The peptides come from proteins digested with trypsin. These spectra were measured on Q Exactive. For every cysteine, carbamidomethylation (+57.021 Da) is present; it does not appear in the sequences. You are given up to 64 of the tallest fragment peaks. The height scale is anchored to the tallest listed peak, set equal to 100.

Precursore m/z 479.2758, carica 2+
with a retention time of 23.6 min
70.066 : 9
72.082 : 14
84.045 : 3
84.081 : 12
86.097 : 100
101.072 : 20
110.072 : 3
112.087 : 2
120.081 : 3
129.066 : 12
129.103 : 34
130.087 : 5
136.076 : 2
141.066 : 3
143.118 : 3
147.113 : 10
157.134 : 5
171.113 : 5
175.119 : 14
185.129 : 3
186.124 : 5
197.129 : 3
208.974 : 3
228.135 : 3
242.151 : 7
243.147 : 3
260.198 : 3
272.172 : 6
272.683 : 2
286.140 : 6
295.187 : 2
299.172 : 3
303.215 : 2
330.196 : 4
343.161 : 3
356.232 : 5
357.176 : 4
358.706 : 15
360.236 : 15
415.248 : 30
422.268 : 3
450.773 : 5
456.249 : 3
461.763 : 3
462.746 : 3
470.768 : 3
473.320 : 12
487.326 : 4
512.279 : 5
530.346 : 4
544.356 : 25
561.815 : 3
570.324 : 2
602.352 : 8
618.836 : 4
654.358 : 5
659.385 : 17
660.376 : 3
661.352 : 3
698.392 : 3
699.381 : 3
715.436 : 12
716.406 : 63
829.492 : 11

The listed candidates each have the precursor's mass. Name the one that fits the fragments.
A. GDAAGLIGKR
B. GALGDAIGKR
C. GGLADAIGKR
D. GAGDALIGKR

Result: B, GALGDAIGKR.

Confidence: secure
Assigned peaks: {"84.081": "imm. K-NH3", "86.097": "imm. L/I", "101.072": "a2", "112.087": "imm. R-NH3", "129.066": "b2", "143.118": "LG-CO internal", "157.134": "AL-CO internal", "171.113": "LG internal", "175.119": "y1", "185.129": "AL internal", "186.124": "GK internal", "242.151": "b3", "272.683": "y5^2", "286.140": "LGD internal", "299.172": "b4", "303.215": "y2", "330.196": "y6^2", "357.176": "ALGD internal", "358.706": "y7^2", "360.236": "y3", "415.248": "y8^2", "470.768": "precursor-NH3^2", "473.320": "y4", "544.356": "y5", "659.385": "y6", "698.392": "y7-H2O", "699.381": "y7-NH3", "716.406": "y7", "829.492": "y8"}
Probably mixed in: GGKLDVQIK (2+), giving y1 147.113, b3 243.147, y2 260.198, b4 356.232, y4 487.326, b6 570.324, y5 602.352, y6 715.436